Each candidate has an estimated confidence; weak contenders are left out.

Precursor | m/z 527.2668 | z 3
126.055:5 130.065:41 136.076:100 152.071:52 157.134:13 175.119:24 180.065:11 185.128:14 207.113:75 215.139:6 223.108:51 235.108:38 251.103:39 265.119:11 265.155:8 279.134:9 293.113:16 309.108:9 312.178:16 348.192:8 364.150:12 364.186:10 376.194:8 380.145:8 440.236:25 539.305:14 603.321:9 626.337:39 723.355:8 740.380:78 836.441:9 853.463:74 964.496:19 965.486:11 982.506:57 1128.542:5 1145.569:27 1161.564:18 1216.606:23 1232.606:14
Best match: unassigned
Neutral mass: 1578.779 Da

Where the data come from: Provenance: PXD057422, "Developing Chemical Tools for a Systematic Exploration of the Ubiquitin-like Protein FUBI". This sample is of Homo sapiens origin. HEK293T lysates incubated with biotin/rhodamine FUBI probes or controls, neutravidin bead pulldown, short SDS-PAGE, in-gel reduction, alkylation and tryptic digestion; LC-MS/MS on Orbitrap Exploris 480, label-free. Sample conditions: strain: HEK293T; material: cell lysate pulldown; extract: neutravidin affinity pulldown. The proteins were cleaved with trypsin. The data come from Orbitrap Exploris 480. Where isotope peaks gave a fragment's charge, it was converted to its singly charged m/z.